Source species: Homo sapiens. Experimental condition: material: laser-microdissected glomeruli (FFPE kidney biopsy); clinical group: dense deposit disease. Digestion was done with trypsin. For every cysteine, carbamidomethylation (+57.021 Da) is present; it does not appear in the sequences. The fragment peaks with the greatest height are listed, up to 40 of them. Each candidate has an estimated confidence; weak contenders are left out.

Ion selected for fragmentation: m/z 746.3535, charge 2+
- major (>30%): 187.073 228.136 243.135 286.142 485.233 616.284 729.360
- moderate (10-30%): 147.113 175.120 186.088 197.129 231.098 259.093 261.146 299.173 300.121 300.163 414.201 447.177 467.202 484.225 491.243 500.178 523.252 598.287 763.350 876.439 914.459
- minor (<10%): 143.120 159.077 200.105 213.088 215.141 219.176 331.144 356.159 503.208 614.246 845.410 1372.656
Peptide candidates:
1) GEVQAMLGQSTEEL: 0.99
Modified residues: none
Mass error: +0.1 ppm
Share of listed intensity explained: 71%
Bonds covered: 9 of 13
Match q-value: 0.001
From protein: Apolipoprotein E (APOE, P02649)
Residues: 138-151
Termini: one end was not made by the enzyme
Residues whose order the peaks leave open: G1-E2, G8-Q9, T11-E12, E13-L14
What each peak is:
m/z 261.146: y2
m/z 491.243: y4
m/z 763.350: y7
m/z 876.439: y8
m/z 187.073: b2
m/z 286.142: b3
m/z 414.201: b4
m/z 485.233: b5
m/z 616.284: b6
m/z 729.360: b7
m/z 914.459: b9
m/z 243.135: y2-H2O
m/z 159.077: a2
m/z 186.088: internal-GQ
m/z 200.105: internal-QA
m/z 213.088: internal-TE-H2O
m/z 228.136: internal-VQ
m/z 231.098: internal-TE
m/z 259.093: internal-EE
m/z 299.173: internal-VQA
m/z 331.144: internal-QAM
m/z 447.177: internal-STEE